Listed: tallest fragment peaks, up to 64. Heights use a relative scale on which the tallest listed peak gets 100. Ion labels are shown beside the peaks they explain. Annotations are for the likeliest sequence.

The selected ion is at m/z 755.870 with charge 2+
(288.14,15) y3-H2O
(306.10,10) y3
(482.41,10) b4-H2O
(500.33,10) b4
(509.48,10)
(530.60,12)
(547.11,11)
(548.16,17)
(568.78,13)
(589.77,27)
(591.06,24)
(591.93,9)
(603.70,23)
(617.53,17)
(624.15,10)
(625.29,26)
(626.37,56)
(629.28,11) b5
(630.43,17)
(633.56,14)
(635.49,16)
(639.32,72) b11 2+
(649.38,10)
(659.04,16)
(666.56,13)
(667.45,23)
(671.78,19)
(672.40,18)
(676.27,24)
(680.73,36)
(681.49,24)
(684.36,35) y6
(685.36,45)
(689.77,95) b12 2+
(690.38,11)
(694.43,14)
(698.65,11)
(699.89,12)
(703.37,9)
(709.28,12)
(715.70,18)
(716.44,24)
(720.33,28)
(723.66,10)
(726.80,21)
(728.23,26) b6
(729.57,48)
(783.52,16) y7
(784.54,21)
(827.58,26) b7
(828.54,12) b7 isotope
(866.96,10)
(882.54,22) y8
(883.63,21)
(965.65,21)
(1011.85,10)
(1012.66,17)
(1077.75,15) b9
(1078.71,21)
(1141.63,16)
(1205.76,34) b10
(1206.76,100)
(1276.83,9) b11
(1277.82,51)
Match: LEQEEVVHLQATD
Est. probability: 99%
PTMs: none | Calculated monoisotopic mass: 1509.7311 Da | Explained intensity: 29% | Bonds covered: 8 of 12 | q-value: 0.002 | Cleavage: one end was not made by the enzyme

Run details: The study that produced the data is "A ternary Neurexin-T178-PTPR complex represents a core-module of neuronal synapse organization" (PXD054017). Species listed for the study: Mus musculus and Rattus norvegicus. Experimental condition: material: brain membrane fraction; genotype: HA-NLGN1 knock-in; treatment: affinity purification with anti-HA-NLGN1; method: Orbitrap Elite, CID top10. The proteins had been digested by trypsin. These are CID spectra. MS2 resolution: low (0.5 m/z tolerance).